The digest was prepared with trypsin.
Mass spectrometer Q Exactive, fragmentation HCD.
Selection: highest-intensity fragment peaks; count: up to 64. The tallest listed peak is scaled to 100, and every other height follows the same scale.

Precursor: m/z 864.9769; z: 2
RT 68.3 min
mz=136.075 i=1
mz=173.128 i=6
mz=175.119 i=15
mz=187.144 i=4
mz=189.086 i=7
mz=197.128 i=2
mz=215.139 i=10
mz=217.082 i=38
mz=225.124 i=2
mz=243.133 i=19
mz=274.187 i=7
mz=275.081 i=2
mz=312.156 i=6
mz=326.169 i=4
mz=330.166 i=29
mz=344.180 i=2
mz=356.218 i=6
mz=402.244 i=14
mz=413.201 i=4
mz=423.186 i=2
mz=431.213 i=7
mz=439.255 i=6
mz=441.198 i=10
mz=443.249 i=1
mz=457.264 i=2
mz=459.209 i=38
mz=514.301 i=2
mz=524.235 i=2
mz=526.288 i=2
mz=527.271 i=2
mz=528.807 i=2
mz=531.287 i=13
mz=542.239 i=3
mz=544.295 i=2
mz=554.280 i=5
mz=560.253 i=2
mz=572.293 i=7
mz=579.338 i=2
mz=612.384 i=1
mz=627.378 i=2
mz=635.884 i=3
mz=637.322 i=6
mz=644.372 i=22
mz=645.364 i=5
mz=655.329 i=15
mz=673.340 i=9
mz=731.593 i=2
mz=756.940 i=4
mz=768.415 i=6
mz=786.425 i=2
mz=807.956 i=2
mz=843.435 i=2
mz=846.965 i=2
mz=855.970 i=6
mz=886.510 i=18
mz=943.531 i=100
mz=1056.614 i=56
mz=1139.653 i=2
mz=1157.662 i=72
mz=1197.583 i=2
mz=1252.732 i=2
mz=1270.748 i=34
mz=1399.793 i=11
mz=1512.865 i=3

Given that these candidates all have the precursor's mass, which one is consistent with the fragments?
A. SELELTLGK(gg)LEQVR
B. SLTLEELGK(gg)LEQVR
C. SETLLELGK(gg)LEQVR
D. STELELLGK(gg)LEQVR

A (SELELTLGK(gg)LEQVR). Counting the matched b and y ions gives 21 for A, 13 for B, 17 for C and 15 for D.

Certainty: secure
Peak identities:
- 175.119: y1
- 274.187: y2
- 402.244: y3
- 531.287: y4
- 644.372: y5
- 886.510: y6
- 943.531: y7
- 1056.614: y8
- 528.807: y8++
- 1157.662: y9
- 579.338: y9++
- 1270.748: y10
- 1399.793: y11
- 1512.865: y12
- 756.940: y12++
- 217.082: b2
- 330.166: b3
- 459.209: b4
- 572.293: b5
- 673.340: b6
- 786.425: b7
- 1139.653: y9-H2O
- 1252.732: y10-H2O
- 312.156: b3-H2O
- 441.198: b4-H2O
- 554.280: b5-H2O
- 655.329: b6-H2O
- 768.415: b7-H2O
- 189.086: a2
- 431.213: a4
- 544.295: a5
- 855.970: parent-H2O++
- 187.144: int(LT-CO)
- 197.128: int(LT-H2O)
- 215.139: int(LT)
- 225.124: int(EL-H2O)
- 243.133: int(EL)
- 326.169: int(ELT-H2O)
- 344.180: int(ELT)
- 356.218: int(LEL)
- 457.264: int(LELT)
- 514.301: int(TLGK(gg))